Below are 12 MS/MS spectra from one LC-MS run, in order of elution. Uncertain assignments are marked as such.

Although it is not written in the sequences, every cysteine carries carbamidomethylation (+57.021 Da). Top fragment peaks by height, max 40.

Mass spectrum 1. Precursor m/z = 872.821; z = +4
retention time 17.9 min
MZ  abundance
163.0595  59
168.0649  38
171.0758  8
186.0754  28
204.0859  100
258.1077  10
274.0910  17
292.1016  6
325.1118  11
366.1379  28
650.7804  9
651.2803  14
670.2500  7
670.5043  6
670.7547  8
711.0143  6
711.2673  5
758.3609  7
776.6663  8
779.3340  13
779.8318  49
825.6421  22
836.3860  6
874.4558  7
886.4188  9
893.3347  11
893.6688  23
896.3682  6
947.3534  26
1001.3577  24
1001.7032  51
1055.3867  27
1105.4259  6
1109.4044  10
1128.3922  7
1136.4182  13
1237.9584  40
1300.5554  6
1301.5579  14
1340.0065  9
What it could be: unidentified

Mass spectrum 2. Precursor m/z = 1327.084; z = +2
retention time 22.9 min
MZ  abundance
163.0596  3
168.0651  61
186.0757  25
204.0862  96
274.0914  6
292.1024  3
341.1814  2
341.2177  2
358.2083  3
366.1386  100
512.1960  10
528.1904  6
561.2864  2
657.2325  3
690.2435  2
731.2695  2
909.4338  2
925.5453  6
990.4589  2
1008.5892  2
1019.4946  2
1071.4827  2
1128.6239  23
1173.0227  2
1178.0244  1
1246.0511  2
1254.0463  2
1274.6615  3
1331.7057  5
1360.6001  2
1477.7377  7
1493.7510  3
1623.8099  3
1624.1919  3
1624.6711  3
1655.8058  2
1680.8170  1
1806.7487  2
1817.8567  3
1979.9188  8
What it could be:
1. LLNINPNK, glycosylated (about 1728 Da of glycan, composition uncertain) [0.90]
Fragment annotation:
- ox HexNAc-2H2O, 168.0651
- ox HexNAc-H2O, 186.0757
- ox HexNAc, 204.0862
- y3-NH3, 341.1814
- b3, 341.2177
- y3, 358.2083
- ox HexHexNAc, 366.1386
- ox HexHexNAcFuc, 512.1960
- ox Hex2HexNAc, 528.1904
- Y5(2+), 909.4338
- Y0, 925.5453
- Y1, 1128.6239
- Y1+Fuc, 1274.6615
- Y2, 1331.7057
- Y2+Fuc, 1477.7377
- Y3, 1493.7510
- Y4, 1655.8058
- Y5, 1817.8567

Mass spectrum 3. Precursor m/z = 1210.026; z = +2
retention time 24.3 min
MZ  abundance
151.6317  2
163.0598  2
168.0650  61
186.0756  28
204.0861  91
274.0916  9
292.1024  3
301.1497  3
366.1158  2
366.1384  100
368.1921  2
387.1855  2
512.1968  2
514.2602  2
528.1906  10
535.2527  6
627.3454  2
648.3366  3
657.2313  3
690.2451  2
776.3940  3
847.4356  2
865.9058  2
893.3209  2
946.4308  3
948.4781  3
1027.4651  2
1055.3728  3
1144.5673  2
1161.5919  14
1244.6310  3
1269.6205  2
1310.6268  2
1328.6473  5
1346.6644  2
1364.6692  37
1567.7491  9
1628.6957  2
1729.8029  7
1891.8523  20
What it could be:
1. NVTAQICIDK plus an N-glycan near 1257 Da; its composition is open [0.90]
Fragment annotation:
- ox HexNAc-2H2O, 168.0650
- ox HexNAc-H2O, 186.0756
- ox HexNAc, 204.0861
- int TAQ, 301.1497
- ox HexHexNAc, 366.1384
- b4-H2O, 368.1921
- b5, 514.2602
- ox Hex2HexNAc, 528.1906
- y4, 535.2527
- b6, 627.3454
- y5, 648.3366
- y6, 776.3940
- y7, 847.4356
- Y4(2+), 946.4308
- y8, 948.4781
- Y5(2+), 1027.4651
- Y0, 1161.5919
- Y1, 1364.6692
- Y2, 1567.7491
- Y3, 1729.8029
- Y4, 1891.8523

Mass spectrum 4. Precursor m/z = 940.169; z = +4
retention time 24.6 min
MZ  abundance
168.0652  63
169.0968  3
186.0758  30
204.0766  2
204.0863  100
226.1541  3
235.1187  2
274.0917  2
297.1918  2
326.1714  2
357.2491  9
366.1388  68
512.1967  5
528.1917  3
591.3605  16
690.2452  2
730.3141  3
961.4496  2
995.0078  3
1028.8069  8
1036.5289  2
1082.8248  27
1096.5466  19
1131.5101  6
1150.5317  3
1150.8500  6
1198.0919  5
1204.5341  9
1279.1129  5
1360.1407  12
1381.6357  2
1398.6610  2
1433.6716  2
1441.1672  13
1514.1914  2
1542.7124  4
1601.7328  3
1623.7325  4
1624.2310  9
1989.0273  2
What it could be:
1. APKPVEMVEN(HexNAc4Hex5Fuc1)STDPHPIK [0.90]
Stretches of unproven order: A1-P2, P4-D13, P14-H15, P16-K18
Fragment annotation:
- ox HexNAc-2H2O, 168.0652
- b2, 169.0968
- ox HexNAc-H2O, 186.0758
- ox HexNAc, 204.0863
- int PK, 226.1541
- int PH, 235.1187
- b3, 297.1918
- int PVE, 326.1714
- y3, 357.2491
- ox HexHexNAc, 366.1388
- ox HexHexNAcFuc, 512.1967
- ox Hex2HexNAc, 528.1917
- y5, 591.3605
- Y0(2+), 995.0078
- Y1(2+), 1096.5466
- Y2(2+), 1198.0919
- Y3(2+), 1279.1129
- Y4(2+), 1360.1407
- b13-NH3, 1381.6357
- b13, 1398.6610
- Y5(2+), 1441.1672

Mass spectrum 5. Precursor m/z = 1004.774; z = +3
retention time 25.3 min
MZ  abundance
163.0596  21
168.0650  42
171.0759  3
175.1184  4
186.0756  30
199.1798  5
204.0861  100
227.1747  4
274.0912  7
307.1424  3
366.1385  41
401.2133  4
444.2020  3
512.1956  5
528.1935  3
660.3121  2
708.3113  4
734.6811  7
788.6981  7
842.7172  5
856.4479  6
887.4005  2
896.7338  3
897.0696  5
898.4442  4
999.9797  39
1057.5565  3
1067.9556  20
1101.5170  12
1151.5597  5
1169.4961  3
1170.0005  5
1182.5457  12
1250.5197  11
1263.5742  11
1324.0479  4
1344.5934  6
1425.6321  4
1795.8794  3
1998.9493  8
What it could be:
1. LLANYASQNITYHCK plus an N-glycan near 1216 Da; its composition is open [0.90]
Fragment annotation:
- ox HexNAc-2H2O, 168.0650
- ox HexNAc-H2O, 186.0756
- a2, 199.1798
- ox HexNAc, 204.0861
- b2, 227.1747
- y2, 307.1424
- ox HexHexNAc, 366.1385
- y3, 444.2020
- ox Hex2HexNAc, 528.1935
- y5, 708.3113
- Y2(3+), 734.6811
- Y3(3+), 788.6981
- Y4(3+), 842.7172
- Y5(3+), 896.7338
- Y5(3+) 13C, 897.0696
- Y0(2+), 898.4442
- Y1(2+), 999.9797
- Y2(2+), 1101.5170
- Y3(2+), 1182.5457
- Y4(2+), 1263.5742
- Y5(2+), 1344.5934
- Y0, 1795.8794
- Y1, 1998.9493

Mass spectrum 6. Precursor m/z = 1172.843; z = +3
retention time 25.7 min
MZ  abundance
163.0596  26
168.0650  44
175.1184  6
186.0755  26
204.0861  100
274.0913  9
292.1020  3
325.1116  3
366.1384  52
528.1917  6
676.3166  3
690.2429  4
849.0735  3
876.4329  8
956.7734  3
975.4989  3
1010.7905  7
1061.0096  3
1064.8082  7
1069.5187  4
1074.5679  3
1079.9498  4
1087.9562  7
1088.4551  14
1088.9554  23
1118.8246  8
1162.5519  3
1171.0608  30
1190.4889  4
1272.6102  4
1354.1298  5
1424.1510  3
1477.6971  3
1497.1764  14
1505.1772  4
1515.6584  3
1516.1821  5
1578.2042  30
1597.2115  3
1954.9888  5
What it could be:
1. APQLNHSNSDVVSINCNIR plus an N-glycan near 1378 Da; its composition is open [0.90]
Fragment annotation:
- ox HexNAc-2H2O, 168.0650
- y1, 175.1184
- ox HexNAc-H2O, 186.0755
- ox HexNAc, 204.0861
- ox HexHexNAc, 366.1384
- ox Hex2HexNAc, 528.1917
- y5, 676.3166
- y7, 876.4329
- Y4(3+), 956.7734
- y8, 975.4989
- Y5(3+), 1010.7905
- Y0(2+), 1069.5187
- y9, 1074.5679
- Y1(2+), 1171.0608
- y13, 1477.6971

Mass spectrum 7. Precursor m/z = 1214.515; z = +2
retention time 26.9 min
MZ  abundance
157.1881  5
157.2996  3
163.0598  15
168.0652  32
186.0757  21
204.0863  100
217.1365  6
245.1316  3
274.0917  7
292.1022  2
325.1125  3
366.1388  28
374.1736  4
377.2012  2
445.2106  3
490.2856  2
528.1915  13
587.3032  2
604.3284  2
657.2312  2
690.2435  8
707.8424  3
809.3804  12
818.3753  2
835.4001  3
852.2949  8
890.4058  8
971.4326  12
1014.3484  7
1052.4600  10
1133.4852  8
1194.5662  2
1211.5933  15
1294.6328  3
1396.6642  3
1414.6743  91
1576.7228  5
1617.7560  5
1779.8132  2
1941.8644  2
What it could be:
1. MLEAYNLTEK, glycosylated (about 1216 Da of glycan, composition uncertain) [0.90]
Fragment annotation:
- ox HexNAc-2H2O, 168.0652
- ox HexNAc-H2O, 186.0757
- ox HexNAc, 204.0863
- a2, 217.1365
- b2, 245.1316
- ox HexHexNAc, 366.1388
- b3, 374.1736
- y3, 377.2012
- b4, 445.2106
- y4, 490.2856
- ox Hex2HexNAc, 528.1915
- y5-NH3, 587.3032
- y5, 604.3284
- Y1(2+), 707.8424
- Y2(2+), 809.3804
- b7-NH3, 818.3753
- b7, 835.4001
- Y3(2+), 890.4058
- Y4(2+), 971.4326
- Y5(2+), 1052.4600
- Y0, 1211.5933
- Y1, 1414.6743
- Y2, 1617.7560
- Y3, 1779.8132
- Y4, 1941.8644

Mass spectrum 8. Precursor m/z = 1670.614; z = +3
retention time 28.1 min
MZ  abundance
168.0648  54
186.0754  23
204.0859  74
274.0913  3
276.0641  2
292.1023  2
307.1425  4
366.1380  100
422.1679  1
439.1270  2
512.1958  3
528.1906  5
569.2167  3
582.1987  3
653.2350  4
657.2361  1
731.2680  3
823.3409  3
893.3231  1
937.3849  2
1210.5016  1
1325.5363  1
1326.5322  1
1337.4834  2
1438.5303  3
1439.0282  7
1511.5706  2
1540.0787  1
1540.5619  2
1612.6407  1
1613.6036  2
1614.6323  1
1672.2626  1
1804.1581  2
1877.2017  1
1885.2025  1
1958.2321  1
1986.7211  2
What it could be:
1. CDYYGCNQTADDCLNGLACDCK, glycosylated (about 2337 Da of glycan, composition uncertain) [0.90]
Fragment annotation:
- ox HexNAc-2H2O, 168.0648
- ox HexNAc-H2O, 186.0754
- ox HexNAc, 204.0859
- b2, 276.0641
- y2, 307.1425
- ox HexHexNAc, 366.1380
- y3, 422.1679
- b3, 439.1270
- ox HexHexNAcFuc, 512.1958
- ox Hex2HexNAc, 528.1906
- y4, 582.1987
- y5, 653.2350
- y7, 823.3409
- y8, 937.3849
- y10, 1210.5016
- y11, 1325.5363
- y11 13C, 1326.5322
- Y1(2+), 1438.5303
- Y1(2+) 13C, 1439.0282
- Y2(2+), 1540.0787
- y14, 1612.6407

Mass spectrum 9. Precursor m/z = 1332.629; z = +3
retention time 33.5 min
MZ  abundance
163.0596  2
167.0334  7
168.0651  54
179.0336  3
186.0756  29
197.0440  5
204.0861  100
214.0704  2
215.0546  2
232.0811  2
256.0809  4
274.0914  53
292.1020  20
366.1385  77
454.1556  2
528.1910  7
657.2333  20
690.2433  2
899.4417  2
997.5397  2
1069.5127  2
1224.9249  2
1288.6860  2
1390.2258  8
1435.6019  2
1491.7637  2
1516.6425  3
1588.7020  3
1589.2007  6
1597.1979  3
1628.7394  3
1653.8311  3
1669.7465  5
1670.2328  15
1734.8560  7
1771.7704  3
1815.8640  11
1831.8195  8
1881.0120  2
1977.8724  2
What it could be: none found

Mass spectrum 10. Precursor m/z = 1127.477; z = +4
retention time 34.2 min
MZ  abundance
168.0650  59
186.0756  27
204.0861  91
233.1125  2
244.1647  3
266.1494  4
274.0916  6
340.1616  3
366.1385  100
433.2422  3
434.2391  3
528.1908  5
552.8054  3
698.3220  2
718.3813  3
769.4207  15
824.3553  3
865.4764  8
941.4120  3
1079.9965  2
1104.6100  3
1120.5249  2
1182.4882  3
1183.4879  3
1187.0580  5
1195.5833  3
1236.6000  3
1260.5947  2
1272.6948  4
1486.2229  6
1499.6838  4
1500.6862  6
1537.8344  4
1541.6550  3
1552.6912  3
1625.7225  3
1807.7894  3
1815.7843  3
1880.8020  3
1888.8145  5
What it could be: no reliable match

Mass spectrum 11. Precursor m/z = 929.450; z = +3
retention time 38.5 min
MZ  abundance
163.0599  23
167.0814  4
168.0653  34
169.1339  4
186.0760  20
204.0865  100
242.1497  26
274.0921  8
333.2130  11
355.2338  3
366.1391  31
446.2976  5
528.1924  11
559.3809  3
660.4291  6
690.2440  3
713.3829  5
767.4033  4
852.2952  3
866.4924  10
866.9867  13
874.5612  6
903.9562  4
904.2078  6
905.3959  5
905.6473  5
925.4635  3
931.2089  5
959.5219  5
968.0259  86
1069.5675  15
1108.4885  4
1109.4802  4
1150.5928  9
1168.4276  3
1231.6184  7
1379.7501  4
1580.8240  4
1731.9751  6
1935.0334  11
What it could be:
1. LQLSNGN(HexNAc2Hex4)MTLTLLSVK [0.90]
Stretches of unproven order: L1-Q2, S4-M8, T9-L10, S14-K16
Fragment annotation:
- ox HexNAc-2H2O, 168.0653
- ox HexNAc-H2O, 186.0760
- ox HexNAc, 204.0865
- b2, 242.1497
- y3, 333.2130
- b3, 355.2338
- ox HexHexNAc, 366.1391
- y4, 446.2976
- ox Hex2HexNAc, 528.1924
- y5, 559.3809
- y6, 660.4291
- Y2(3+), 713.3829
- Y3(3+), 767.4033
- Y0(2+), 866.4924
- Y0(2+) 13C, 866.9867
- y8, 874.5612
- Y1(2+), 968.0259
- Y2(2+), 1069.5675
- Y3(2+), 1150.5928
- Y4(2+), 1231.6184
- Y0, 1731.9751
- Y1, 1935.0334

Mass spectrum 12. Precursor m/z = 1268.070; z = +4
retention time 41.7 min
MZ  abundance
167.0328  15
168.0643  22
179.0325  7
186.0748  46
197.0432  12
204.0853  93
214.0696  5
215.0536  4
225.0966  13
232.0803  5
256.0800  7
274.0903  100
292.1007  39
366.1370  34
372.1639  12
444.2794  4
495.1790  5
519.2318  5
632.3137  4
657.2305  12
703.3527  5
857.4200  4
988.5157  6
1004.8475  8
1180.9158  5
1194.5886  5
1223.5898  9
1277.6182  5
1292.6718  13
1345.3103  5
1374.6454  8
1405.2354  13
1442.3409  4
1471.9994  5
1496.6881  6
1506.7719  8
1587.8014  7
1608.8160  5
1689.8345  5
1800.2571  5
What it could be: no peptide assigned

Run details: Proteins digested either in solution (ISD) or by protein aggregation capture (PAC); optional plasma pretreatments coded SMSC and RPR; LC-MS/MS proteomics. Protease used: trypsin. Precursor fragmentation: HCD.